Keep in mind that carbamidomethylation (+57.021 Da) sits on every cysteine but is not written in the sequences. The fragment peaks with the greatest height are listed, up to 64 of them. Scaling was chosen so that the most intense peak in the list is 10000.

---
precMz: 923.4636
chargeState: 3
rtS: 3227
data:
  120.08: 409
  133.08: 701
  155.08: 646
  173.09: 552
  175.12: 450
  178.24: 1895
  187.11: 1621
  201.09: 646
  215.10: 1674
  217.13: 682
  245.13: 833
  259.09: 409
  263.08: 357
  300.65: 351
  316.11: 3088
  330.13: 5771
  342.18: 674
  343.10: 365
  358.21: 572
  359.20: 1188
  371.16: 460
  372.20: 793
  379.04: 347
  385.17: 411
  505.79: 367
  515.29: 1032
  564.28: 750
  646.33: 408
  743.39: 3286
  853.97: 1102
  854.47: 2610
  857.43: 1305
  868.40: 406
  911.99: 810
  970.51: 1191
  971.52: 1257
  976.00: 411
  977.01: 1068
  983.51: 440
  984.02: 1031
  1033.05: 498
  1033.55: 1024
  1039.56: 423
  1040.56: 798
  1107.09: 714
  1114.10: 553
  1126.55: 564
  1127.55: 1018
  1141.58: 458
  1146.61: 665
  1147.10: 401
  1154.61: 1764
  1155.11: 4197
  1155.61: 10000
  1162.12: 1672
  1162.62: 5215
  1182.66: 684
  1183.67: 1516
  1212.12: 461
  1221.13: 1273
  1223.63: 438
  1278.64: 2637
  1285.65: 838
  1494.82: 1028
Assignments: y1 +R (175.12), y3 +PS (359.20), y5 +GV (515.29), y6 +M (646.33), y7 +P (743.39), y7^2 (372.20), y8 +N (857.43), y9 +L (970.51), y11 +LV (1182.66), y16^2 (853.97), y18^2 +ED (976.00), y21^2 +PFL (1154.61), b2 +AE(me) (215.10), b3 +D (330.13), b20^2 (1127.55), y3-17 (342.18), a2 (187.11), int. PFL (358.21), imm. F (120.08), y9 M+1 (971.52), y21^2 M+1 (1155.11), y21^2 M+2 (1155.61)
Ranking: {"AE(me)DMPFLEDGRPVDLVLNPMGVPSR": "more likely than not", "AED(me)MPFLEDGRPVDLVLNPMGVPSR": "less likely"}
Localization is not certain.
Protein: DNA-directed RNA polymerase subunit beta (rpoB, A0A2D3LHQ5) | Protein positions: 1065-1089 | Precursor neutral mass: 2767.369 Da

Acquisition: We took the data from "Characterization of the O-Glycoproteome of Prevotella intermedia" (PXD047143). Species: Prevotella intermedia ATCC 25611 = DSM 20706. Recorded for this sample: strain: ATCC 25611. Digestion enzyme: trypsin. Spectra were recorded on Orbitrap Fusion Lumos using HCD fragmentation.